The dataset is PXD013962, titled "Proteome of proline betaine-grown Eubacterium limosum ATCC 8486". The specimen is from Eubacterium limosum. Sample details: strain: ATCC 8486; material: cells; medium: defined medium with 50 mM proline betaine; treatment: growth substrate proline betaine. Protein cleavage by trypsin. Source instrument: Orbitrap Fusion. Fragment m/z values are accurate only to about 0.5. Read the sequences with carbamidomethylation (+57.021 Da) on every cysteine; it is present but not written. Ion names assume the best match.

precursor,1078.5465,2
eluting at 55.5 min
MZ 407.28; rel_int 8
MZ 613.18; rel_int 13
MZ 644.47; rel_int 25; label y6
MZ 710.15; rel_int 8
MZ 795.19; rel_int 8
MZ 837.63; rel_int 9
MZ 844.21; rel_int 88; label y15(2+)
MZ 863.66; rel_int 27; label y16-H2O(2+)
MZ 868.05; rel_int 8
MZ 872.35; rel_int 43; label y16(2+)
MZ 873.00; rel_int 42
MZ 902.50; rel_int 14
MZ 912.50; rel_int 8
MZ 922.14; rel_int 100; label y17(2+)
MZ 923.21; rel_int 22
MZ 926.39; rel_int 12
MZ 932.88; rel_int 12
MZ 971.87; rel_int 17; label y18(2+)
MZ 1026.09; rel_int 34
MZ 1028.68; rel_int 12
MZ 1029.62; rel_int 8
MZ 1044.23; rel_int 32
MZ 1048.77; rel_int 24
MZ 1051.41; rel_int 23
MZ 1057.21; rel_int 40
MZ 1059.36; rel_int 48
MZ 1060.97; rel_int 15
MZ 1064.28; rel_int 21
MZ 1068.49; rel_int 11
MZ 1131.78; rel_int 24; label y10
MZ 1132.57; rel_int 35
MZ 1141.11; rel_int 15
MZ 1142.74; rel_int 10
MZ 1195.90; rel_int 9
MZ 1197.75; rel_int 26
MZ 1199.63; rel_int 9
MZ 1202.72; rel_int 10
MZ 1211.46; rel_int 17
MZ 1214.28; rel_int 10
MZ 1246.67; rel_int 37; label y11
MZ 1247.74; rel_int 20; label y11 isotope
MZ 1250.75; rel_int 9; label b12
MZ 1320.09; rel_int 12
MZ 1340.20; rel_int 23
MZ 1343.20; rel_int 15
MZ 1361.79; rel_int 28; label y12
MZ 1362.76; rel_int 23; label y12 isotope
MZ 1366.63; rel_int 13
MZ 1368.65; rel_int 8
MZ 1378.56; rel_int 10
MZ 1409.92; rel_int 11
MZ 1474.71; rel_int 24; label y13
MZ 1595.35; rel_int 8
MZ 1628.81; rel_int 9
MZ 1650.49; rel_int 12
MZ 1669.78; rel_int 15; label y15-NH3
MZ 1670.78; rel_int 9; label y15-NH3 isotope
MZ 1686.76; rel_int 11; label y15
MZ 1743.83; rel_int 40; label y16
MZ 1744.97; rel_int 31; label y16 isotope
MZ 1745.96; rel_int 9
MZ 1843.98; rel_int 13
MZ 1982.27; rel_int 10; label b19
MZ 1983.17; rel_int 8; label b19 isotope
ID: ITVVGPDIDDPQFDGVDVVR, confident
Mods: none; Calculated mass: 2155.0797 Da; Precursor error: -0.6 ppm; Explained intensity: 45%; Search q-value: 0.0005; Order not fixed by the main ion series: I1-T2, P6-D7, P11-Q12, F13-D14, G15-V19